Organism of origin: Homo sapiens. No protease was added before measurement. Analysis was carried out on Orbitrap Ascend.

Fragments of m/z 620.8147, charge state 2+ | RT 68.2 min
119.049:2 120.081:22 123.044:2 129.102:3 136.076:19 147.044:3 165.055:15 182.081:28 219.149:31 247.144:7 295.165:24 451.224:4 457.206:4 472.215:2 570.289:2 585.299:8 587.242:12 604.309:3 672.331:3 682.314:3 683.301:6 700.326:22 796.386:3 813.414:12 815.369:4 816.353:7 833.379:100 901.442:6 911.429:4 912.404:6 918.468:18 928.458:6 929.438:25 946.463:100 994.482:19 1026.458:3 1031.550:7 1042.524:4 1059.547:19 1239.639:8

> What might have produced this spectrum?
FVDKNNDLLY (99%)

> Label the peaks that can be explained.
immonium F (120.081), immonium Y (136.076), y1 (182.081), a2 (219.149), b2 (247.144), y2 (295.165), int. NNDL (457.206), int. DKNN (472.215), b5 (604.309), b7-H2O (815.369), b7-NH3 (816.353), b7 (833.379), a8 (918.468), b8-H2O (928.458), b8-NH3 (929.438), b8 (946.463), y8 (994.482), a9 (1031.550), b9-NH3 (1042.524), b9 (1059.547)

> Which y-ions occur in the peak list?
y1, y2 and y8.

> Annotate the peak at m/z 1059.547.
You are looking at b9 at m/z 1059.547, which corresponds to the first 9 residues (FVDKNNDLL), charge 1+.